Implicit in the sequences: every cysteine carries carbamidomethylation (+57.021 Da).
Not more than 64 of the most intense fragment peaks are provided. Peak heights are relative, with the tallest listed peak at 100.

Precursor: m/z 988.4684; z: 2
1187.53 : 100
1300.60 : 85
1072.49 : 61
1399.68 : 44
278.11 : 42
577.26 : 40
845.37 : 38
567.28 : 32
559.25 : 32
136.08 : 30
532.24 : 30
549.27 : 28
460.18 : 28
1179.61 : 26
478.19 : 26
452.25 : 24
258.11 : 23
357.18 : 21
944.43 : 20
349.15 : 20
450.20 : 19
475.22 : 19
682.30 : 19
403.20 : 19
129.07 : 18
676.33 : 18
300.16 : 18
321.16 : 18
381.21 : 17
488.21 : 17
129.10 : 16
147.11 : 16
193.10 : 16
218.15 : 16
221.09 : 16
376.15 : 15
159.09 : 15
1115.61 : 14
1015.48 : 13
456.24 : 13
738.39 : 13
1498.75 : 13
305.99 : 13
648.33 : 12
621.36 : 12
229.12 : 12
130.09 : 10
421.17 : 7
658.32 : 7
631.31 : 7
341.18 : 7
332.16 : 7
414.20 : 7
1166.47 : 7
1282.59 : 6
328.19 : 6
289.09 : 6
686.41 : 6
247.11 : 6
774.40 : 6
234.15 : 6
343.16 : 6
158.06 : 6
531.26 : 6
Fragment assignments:
147.11,y_1
218.15,y_2
381.21,y_3
452.25,y_4
567.28,y_5
682.30,y_6
845.37,y_7
944.43,y_8
1015.48,y_9
1072.49,y_10
1187.53,y_11
1300.60,y_12
1399.68,y_13
1498.75,y_14
221.09,b_2
278.11,b_3
349.15,b_4
478.19,b_5
577.26,b_6
676.33,b_7
129.10,y_1-H2O
130.09,y_1-NH3
549.27,y_5-H2O
1282.59,y_12-H2O
460.18,b_5-H2O
559.25,b_6-H2O
658.32,b_7-H2O
193.10,a_2
321.16,a_4
450.20,a_5
648.33,a_7
129.07,internal GA
229.12,internal EV
258.11,internal GAE
300.16,internal AEV
328.19,internal EVV
343.16,internal N[Deamidated]GAV
357.18,internal GAEV
421.17,internal YGAE
136.08,imm(Y)
Proposed peptide: GYGAEVVLN[Deamidated]GAVYDDAYAK
Est. probability: 99%
Mods: deamidation on N9
Formula: C89H130N20O31
Theoretical neutral mass: 1974.9211 Da
Bonds covered: 17 of 18
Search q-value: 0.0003
Measured neutral mass: 1974.922 Da
Order not shown by the fragments: G1-Y2

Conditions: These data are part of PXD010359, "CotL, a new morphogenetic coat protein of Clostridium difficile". Source organism: Clostridioides difficile 630. The sample: strain: 630; material: spores; extract: total spore proteins, urea 8 M. The digest was prepared with trypsin. Acquired on Q Exactive HF with HCD.